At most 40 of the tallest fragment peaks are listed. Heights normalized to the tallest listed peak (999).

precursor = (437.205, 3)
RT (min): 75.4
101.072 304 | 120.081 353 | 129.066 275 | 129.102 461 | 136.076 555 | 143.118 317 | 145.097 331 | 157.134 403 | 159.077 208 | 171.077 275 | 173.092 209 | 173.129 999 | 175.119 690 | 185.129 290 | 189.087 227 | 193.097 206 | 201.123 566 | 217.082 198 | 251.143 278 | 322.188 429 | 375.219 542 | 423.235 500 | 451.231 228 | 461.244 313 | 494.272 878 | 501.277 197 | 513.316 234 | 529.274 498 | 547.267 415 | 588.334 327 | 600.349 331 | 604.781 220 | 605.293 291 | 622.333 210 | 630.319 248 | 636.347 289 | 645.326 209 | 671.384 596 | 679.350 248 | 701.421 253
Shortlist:
1. TDGDGDIK(cam)EFR | 90%
Mods: carbamidomethylation on K8 | Elemental formula: C54H84N16O22 | Intensity explained: 27% | Backbone bonds with an ion: 8 of 10 | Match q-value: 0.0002 | Observed mass: 1308.593 Da
Assignments: 120.081 imm F | 175.119 y1 | 189.087 a2 | 217.082 b2 | 322.188 y2 | 375.219 y5 2+ | 451.231 y3 | 461.244 y7 2+ | 547.267 y9 2+ | 604.781 y10 2+ | 636.347 y4

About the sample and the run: Experimental condition: organism: Synechococcus; treatment: cyanophage infection. Proteolytic enzyme: trypsin. The peptide ions were fragmented by HCD; the mass spectrometer was Q Exactive.